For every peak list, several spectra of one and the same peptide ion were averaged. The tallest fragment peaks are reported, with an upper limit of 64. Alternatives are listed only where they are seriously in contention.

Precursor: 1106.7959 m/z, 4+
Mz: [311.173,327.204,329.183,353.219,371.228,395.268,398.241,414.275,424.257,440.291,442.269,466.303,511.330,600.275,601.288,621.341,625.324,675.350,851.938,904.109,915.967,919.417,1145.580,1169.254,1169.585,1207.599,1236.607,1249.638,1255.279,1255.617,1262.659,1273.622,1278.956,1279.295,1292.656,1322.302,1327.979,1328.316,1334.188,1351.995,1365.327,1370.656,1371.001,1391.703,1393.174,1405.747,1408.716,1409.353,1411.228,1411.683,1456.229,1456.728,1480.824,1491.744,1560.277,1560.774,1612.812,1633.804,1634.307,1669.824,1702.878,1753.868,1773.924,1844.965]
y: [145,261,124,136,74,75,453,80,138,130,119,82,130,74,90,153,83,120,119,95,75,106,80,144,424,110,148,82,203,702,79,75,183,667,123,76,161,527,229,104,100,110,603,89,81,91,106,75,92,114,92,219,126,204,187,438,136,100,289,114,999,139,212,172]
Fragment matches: 621.341 (y11++), 915.967 (y16++), 1334.188 (y24++), 1391.703 (y25++), 1456.229 (y26++), 1491.744 (y27++), 1560.277 (y28++), 1633.804 (y29++), 1169.254 (y32+++), 1207.599 (y33+++), 1236.607 (y34+++), 1255.617 (y35+++), 1279.295 (y36+++), 1328.316 (y37+++), 1351.995 (y38+++), 1371.001 (y39+++), 371.228 (b4), 442.269 (b5), 353.219 (b4-H2O), 424.257 (b5-H2O), 414.275 (a5), 1169.585 (y32+++ isotope), 1456.728 (y26++ isotope), 1560.774 (y28++ isotope), 1634.307 (y29++ isotope)
Proposed peptide: SLIGAFAGSN[Deamidated]PAAFHAEDGSGYLFLVEMLTDLNSRNPQVASR
Confidence: very likely, 85%
Molecular formula: C195H299N53O63S
Monoisotopic mass: 4423.1543 Da
Share of listed intensity explained: 51%
Cleavages seen: 16 of 41
Protein match: Aminopeptidase N (pepN, P04825)
Location: 784-825
Organism: Escherichia coli

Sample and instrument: Species sampled: Escherichia coli. Fragmentation: HCD.